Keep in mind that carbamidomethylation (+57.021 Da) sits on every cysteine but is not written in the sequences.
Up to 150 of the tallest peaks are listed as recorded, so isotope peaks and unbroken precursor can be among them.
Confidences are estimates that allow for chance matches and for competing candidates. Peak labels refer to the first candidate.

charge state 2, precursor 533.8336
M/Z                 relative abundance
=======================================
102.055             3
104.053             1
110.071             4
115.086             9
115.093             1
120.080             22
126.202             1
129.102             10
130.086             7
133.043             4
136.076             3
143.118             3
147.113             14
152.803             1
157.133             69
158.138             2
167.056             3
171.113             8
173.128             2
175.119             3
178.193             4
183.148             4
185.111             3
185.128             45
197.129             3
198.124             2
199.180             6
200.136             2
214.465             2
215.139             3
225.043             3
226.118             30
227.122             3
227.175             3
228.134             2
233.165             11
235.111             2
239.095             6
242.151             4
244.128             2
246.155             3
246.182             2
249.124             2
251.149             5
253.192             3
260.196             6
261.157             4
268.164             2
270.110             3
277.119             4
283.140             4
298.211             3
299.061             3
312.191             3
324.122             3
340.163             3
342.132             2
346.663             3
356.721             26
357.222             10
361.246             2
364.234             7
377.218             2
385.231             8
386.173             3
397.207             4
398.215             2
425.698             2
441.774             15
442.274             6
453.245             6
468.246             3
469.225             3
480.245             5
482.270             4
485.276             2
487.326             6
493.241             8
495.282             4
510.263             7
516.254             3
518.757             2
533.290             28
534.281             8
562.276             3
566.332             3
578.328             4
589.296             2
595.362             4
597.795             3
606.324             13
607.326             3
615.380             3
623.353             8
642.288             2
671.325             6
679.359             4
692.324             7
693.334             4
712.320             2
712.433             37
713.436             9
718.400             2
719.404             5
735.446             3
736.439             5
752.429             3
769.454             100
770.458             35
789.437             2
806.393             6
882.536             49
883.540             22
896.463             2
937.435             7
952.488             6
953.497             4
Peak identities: 147.113 y1, 260.196 y2, 487.326 y4, 615.380 y5, 712.433 y6, 356.721 y6²⁺, 769.454 y7, 385.231 y7²⁺, 882.536 y8, 441.774 y8²⁺, 185.128 b2, 298.211 b3, 129.102 y1-H2O, 130.086 y1-NH3, 752.429 y7-NH3, 157.133 a2, 143.118 internal-LG-CO, 171.113 internal-LG, 198.124 internal-PQ-CO, 199.180 internal-LL-CO, 226.118 internal-PQ, 227.175 internal-LL, 228.134 internal-NL, 268.164 internal-LGP, 283.140 internal-GPQ, 340.163 internal-PQN, 453.245 internal-PQNL, 566.332 internal-PQNLI, 158.138 a2 iso1, 227.122 internal-PQ iso1, 357.222 y6²⁺ iso1, 442.274 y8²⁺ iso1, 713.436 y6 iso1, 770.458 y7 iso1, 883.540 y8 iso1
Ranked matches: {"ALLGPQNLIK": "99%"}
Elemental formula: C49H87N13O13
Calculated mass: 1065.6546 Da
Mass error: -1.9 ppm
Share of listed intensity explained: 61%
Cleavages seen: 7 of 9
Organism: Homo sapiens
Precursor neutral mass: 1065.653 Da

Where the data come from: Sample species: Homo sapiens. Experimental condition: material: retinal pigment epithelium, organelle-enriched fraction; clinical group: no AMD (Minnesota Grading System stage 1). For digestion, trypsin was used. Instrument = Orbitrap Fusion Lumos.